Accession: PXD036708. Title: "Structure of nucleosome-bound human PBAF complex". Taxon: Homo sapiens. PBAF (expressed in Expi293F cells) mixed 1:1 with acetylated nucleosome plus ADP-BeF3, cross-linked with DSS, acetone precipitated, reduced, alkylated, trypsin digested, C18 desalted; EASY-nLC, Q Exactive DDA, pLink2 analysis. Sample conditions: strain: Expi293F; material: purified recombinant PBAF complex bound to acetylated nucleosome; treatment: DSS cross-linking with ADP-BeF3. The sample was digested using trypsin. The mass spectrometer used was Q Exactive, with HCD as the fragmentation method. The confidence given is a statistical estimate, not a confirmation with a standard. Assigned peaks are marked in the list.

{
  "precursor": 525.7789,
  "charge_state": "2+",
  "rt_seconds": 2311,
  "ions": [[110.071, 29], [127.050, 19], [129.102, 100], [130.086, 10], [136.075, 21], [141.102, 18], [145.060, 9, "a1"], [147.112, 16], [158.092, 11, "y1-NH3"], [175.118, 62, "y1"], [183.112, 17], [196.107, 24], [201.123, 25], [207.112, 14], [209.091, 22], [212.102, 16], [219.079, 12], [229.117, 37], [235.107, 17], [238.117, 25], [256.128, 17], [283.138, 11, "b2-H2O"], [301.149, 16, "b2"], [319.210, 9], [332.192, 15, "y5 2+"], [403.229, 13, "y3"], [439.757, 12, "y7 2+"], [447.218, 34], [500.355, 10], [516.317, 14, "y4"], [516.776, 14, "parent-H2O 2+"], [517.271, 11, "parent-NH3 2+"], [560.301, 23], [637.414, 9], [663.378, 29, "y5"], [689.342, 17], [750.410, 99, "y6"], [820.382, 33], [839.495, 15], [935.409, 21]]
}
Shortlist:
1. (+57.02)-DKSFLLDR | 75%
2. D(+57.02)KSFLLDR | 10%
Positional isomers that this scan does not fully resolve.
Protein's organism: Homo sapiens
Measured neutral mass: 1049.543 Da